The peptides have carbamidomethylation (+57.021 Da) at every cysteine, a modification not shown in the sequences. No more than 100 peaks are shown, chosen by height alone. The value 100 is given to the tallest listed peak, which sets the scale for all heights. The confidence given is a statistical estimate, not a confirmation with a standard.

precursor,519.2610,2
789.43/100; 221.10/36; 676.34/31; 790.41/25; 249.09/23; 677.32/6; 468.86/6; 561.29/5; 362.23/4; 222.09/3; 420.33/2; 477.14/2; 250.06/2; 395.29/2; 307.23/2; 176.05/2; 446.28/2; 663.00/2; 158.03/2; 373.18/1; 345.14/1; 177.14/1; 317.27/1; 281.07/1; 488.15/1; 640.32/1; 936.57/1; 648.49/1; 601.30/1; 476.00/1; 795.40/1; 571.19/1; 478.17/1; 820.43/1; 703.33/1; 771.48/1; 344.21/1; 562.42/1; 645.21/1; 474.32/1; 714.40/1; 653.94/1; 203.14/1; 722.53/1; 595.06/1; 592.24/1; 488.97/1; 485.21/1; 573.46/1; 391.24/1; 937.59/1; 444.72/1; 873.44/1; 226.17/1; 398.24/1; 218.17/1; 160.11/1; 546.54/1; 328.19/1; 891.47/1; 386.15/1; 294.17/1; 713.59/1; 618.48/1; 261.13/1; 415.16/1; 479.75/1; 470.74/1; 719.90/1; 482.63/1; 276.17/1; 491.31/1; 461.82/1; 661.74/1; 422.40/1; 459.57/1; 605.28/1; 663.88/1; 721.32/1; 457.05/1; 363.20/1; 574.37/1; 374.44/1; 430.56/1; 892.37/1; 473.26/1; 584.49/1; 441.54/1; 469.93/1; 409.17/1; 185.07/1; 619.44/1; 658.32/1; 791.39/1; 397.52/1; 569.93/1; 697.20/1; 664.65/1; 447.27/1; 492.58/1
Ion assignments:
  561.29 y5
  676.34 y6 +D
  789.43 y7 +L
  395.29 y7^2
  468.86 y8^2 +F
  249.09 b2 +TF
  362.23 b3 +L
  477.14 b4 +D
  221.10 a2
  363.20 b3 iso1
  478.17 b4 iso1
  562.42 y5 iso1
  677.32 y6 iso1
  790.41 y7 iso1
Leading candidate: TFLDDEVAK
Conf.: 99%
Other candidates: none
Bond coverage: 4 of 8
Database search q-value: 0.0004
From protein: PB1 domain-containing protein (mhp683, Q5ZZM4)
Protein's organism: Mesomycoplasma hyopneumoniae
Precursor neutral mass: 1036.507 Da
Residues whose order the peaks leave open: D5-K9

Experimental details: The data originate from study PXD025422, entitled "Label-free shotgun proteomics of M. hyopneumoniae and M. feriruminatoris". Species listed for the study: Mesomycoplasma hyopneumoniae 232 and Mycoplasma feriruminatoris. Sample conditions: strain: 232; material: cells; medium: Hayflick medium without glucose with 0.5% sodium pyruvate; time: 48 h growth. Protein cleavage by trypsin. Instrument: LTQ Orbitrap Velos, CID. Low-resolution MS/MS; allow 0.5 m/z on fragment masses.